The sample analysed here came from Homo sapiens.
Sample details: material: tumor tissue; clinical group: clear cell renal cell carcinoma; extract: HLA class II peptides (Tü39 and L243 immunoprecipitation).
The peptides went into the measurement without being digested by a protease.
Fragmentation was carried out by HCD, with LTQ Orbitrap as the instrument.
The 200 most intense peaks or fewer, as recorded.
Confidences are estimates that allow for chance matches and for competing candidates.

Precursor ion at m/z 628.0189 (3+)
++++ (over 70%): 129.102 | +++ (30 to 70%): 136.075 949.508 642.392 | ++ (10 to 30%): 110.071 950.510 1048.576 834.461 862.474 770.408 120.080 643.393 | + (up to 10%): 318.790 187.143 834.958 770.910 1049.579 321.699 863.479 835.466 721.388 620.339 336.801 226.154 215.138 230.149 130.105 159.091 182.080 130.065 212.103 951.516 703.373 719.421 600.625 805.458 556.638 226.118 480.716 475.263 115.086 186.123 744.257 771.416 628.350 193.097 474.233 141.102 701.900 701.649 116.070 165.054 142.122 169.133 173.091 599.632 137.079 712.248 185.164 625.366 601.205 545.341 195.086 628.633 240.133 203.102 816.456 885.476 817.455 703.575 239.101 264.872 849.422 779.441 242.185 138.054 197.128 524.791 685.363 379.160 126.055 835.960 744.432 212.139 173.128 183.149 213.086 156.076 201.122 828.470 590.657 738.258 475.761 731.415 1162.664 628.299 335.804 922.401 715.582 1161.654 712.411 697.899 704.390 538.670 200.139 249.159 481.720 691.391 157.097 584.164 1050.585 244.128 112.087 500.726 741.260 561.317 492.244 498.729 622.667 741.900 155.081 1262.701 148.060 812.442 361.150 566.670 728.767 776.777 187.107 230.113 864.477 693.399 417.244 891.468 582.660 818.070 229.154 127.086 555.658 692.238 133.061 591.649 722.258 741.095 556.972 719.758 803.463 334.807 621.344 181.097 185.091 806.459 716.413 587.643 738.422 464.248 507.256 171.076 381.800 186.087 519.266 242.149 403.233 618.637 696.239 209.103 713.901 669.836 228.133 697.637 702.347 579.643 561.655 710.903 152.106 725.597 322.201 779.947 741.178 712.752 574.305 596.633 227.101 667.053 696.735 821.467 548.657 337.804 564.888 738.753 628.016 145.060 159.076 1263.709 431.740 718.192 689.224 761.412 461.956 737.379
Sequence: LTKGGYTLVSGYPKRLE (99%)
Modified residues: none; Formula: C86H140N22O25; Bond coverage: 13 of 16; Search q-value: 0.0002; From protein: Hemopexin (HPX, P02790); Taxon: Homo sapiens; Measured neutral mass: 1881.035 Da
Explained peaks: 112.09 is Imm-R-NH3, 136.08 is Imm-Y, 137.08 is Imm-Y M+1, 148.06 is y1+, 187.14 is a2+, 197.13 is b2-H2O+, 215.14 is b2+, 226.12 is int. VSG-H2O, 244.13 is int. VSG, 321.70 is y5++, 322.20 is y5++ M+1, 379.16 is int. GGYT, 403.23 is y6++, 417.24 is y3+, 431.74 is y7++, 475.26 is y8++, 475.76 is y8++ M+1, 524.79 is y9++, 545.34 is y4+, 556.64 is y15+++, 556.97 is y15+++ M+1, 620.34 is b6+, 621.34 is b6+ M+1, 625.37 is y5-NH3+, 628.02 is parent+++, 642.39 is y5+, 643.39 is y5+ M+1, 703.37 is b7-H2O+, 704.39 is y12-H2O++, 721.39 is b7+, 741.90 is y13++, 761.41 is y14-H2O++, 770.41 is y14++, 770.91 is y14++ M+1, 771.42 is y14++ M+2, 805.46 is y6+, 806.46 is y6+ M+1, 816.46 is b8-H2O+, 817.46 is b8-H2O+ M+1, 834.46 is b8+, 835.47 is b8+ M+1, 862.47 is y7+, 863.48 is y7+ M+1, 864.48 is y7+ M+2, 949.51 is y8+, 950.51 is y8+ M+1, 951.52 is y8+ M+2, 1048.58 is y9+, 1049.58 is y9+ M+1, 1050.59 is y9+ M+2, 1161.65 is y10+, 1162.66 is y10+ M+1, 1262.70 is y11+, 1263.71 is y11+ M+1